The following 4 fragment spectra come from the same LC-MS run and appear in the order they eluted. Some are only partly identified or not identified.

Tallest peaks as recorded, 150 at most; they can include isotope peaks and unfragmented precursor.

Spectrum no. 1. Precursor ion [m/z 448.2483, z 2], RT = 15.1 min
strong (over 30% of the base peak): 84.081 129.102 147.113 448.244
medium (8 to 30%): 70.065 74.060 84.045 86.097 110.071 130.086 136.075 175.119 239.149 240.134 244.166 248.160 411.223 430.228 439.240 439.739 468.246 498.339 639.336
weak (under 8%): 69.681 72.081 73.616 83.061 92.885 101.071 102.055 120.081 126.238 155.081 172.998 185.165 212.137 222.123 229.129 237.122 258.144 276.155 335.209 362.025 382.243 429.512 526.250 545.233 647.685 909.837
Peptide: QKLDYTK - highly likely
Formula: C40H66N10O13
Ions assigned: 129.102 [y1-H2O], 84.081 [immonium K-NH3], 448.244 [prec(2+)], 147.113 [y1], 86.097 [immonium L/I], 130.086 [y1-NH3], 136.075 [immonium Y], 639.336 [y5], 240.134 [b2-NH3], 439.240 [prec-H2O(2+)], 248.160 [y2], 439.739 [prec-H2O(2+) M+1], 84.045 [immonium Q-NH3], 239.149 [b2-H2O], 411.223 [y3], 74.060 [immonium T], 468.246 [b4-NH3], 526.250 [y4], 101.071 [a1]

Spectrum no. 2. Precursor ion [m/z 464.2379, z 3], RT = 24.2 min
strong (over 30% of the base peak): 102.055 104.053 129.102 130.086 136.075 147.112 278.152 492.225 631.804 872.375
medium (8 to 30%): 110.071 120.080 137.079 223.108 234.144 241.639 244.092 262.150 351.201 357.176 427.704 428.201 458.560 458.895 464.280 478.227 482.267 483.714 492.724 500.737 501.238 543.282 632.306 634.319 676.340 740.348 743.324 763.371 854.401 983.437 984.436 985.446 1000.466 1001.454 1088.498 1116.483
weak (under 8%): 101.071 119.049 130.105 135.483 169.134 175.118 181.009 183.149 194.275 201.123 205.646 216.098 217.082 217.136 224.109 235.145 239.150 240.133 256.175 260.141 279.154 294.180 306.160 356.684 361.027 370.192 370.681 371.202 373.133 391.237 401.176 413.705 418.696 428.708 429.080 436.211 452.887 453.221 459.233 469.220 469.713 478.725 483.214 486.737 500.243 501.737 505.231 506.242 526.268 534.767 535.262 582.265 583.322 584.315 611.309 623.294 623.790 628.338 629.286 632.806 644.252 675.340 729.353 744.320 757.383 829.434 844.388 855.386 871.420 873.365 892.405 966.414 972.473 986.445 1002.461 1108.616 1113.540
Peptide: no reliable match

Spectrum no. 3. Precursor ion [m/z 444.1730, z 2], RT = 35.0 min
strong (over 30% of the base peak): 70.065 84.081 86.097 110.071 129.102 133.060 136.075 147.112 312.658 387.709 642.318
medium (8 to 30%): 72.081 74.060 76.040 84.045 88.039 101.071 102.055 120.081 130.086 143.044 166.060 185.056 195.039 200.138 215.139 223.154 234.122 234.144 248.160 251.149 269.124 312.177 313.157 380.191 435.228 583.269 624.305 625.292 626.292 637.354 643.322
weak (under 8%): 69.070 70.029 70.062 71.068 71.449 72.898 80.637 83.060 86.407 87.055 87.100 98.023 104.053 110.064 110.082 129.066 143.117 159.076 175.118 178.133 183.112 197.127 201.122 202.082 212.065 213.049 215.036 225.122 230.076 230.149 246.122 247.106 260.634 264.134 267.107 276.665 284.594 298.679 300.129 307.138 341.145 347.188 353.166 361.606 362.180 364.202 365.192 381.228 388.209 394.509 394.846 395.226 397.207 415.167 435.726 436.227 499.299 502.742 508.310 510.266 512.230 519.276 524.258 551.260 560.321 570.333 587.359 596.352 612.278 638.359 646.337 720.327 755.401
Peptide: unknown

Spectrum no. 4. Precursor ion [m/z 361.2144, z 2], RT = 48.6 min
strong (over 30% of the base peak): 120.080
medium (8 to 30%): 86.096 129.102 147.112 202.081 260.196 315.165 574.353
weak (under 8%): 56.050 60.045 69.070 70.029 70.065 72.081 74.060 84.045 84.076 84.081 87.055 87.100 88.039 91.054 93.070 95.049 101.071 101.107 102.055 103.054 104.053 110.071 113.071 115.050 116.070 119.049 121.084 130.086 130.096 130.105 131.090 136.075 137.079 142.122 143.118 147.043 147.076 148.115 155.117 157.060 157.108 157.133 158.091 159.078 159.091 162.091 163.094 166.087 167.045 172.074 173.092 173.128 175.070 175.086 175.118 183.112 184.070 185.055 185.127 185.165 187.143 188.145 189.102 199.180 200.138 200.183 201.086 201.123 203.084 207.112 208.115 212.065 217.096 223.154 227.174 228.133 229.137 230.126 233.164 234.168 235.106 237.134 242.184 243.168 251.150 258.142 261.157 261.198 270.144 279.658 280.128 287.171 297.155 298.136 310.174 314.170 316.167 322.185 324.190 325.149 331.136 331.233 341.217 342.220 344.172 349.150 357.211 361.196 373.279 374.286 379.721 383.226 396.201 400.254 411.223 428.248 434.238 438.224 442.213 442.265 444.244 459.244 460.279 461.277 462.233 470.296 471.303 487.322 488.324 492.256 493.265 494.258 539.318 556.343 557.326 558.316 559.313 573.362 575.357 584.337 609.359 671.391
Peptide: GTVGFLK - less likely / GLGSIFK - less likely
Ions assigned (first sequence): 120.080 [immonium F], 86.096 [immonium L/I], 315.165 [b4], 147.112 [y1], 260.196 [y2], 129.102 [y1-H2O], 84.081 [immonium K-NH3], 130.086 [y1-NH3], 121.084 [immonium F M+1], 72.081 [immonium V], 287.171 [a4], 316.167 [b4 M+1], 242.184 [y2-H2O], 261.198 [y2 M+1], 297.155 [b4-H2O], 87.100 [immonium L/I M+1], 173.128 [internal-TV-CO], 183.112 [internal-TV-H2O], 201.123 [internal-TV], 74.060 [immonium T], 148.115 [y1 M+1], 434.238 [a5], 130.105 [y1-H2O M+1], 101.107 [immonium K], 462.233 [b5], 258.142 [b3], 159.078 [b2], 131.090 [y1-NH3 M+1], 243.168 [y2-NH3], 324.190 [y6-NH3(2+)]

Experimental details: The material is from Mytilus edulis. Recorded for this sample: material: digestive gland mitochondria; extract: phosphoprotein enrichment; treatment: hypoxia-reoxygenation (10 min anoxia, 15 min reoxygenation). Peptides were generated by digestion with trypsin. Measurements were performed with Q Exactive as the instrument.